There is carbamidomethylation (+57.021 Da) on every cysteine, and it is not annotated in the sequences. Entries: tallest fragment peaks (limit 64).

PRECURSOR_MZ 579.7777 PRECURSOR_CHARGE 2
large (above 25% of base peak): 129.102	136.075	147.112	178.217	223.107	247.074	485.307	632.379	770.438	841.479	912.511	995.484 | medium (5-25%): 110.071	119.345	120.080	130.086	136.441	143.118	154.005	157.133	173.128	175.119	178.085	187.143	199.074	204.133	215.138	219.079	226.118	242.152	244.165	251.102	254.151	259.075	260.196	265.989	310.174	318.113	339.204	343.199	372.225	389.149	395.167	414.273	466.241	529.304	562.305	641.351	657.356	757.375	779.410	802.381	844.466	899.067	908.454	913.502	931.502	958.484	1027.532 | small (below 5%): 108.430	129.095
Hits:
1. YSEM[Oxidation]FPQIK: 99%
Modified residues: oxidation on M4
Share of listed intensity explained: 41%
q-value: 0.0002
Protein match: Sodium- and chloride-dependent transporter XTRP3 (SLC6A20, Q9NP91)
Protein positions: 348-356
Precursor neutral mass: 1157.541 Da
Residues the ladder does not order: P6-Q7
Peak identities:
136.075 → imm Y
485.307 → y4
129.102 → y1-H2O
223.107 → a2
147.112 → y1
995.484 → y8
632.379 → y5
779.410 → y6
908.454 → y7
120.080 → imm F
130.086 → y1-NH3
251.102 → b2
260.196 → y2
339.204 → PQI internal

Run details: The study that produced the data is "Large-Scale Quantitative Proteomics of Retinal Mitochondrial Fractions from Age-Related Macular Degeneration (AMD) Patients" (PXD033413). The biological material was derived from Homo sapiens. The proteins were cleaved with trypsin. Tandem mass spectra were obtained on Orbitrap Fusion Lumos.